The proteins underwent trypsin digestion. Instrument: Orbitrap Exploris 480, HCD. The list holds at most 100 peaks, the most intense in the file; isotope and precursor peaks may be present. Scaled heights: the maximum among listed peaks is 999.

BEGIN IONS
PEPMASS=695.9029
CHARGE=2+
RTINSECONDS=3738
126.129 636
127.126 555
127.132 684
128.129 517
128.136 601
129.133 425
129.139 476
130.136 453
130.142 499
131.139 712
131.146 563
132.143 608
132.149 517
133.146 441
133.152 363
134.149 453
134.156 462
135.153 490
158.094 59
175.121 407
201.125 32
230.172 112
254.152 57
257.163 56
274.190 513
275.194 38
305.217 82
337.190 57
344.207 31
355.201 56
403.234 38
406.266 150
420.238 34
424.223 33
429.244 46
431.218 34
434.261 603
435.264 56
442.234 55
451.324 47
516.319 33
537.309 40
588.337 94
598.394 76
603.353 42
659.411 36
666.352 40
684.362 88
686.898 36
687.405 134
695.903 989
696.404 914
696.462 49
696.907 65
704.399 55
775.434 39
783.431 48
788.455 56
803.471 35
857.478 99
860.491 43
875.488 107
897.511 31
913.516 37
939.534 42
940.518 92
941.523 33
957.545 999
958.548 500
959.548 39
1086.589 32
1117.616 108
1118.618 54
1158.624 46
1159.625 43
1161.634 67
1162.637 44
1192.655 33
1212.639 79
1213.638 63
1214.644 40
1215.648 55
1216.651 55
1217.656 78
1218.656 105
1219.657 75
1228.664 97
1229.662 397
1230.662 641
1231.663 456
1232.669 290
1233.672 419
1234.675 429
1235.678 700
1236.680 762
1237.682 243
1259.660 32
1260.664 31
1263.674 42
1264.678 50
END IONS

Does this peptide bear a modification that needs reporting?
Yes: a TMTpro tag on the N-terminus.

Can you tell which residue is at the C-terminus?
R = arginine.

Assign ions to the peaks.
- 175.12: y1
- 274.19: y2
- 403.23: y3
- 516.32: y4
- 603.35: y5
- 704.40: y6
- 803.47: y7
- 860.49: y8
- 957.55: y9
- 434.26: b1
- 588.34: b3
- 687.41: b4
- 788.46: b5
- 875.49: b6
- 1117.62: b8
- 158.09: y1-NH3
- 257.16: y2-NH3
- 939.53: y9-H2O
- 940.52: y9-NH3
- 857.48: b6-H2O
- 406.27: a1
- 659.41: a4
- 686.90: precursor-H2O++
- 695.90: precursor++
- 201.13: internal-VT
- 254.15: internal-PGV
- 355.20: internal-PGVT
- 431.22: internal-TSIE
- 442.23: internal-PGVTS
- 305.22: cleaved tag
- 126.13: reporter ion
- 127.13: reporter ion
- 127.13: reporter ion
- 128.13: reporter ion
- 128.14: reporter ion
- 129.13: reporter ion
- 129.14: reporter ion
- 130.14: reporter ion
- 130.14: reporter ion
- 131.14: reporter ion
- 131.15: reporter ion
- 132.14: reporter ion
- 132.15: reporter ion
- 133.15: reporter ion
- 133.15: reporter ion
- 134.15: reporter ion
- 134.16: reporter ion
- 135.15: reporter ion
- 275.19: y2 iso1
- 435.26: b1 iso1
- 696.40: precursor++ iso1
- 696.91: precursor++ iso2
- 941.52: y9-NH3 iso1
- 958.55: y9 iso1
- 959.55: y9 iso2
- 1118.62: b8 iso1

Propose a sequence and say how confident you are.
  (+304.21)-EPGVTSIEVR (0.99)

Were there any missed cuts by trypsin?
Missed cleavages: none.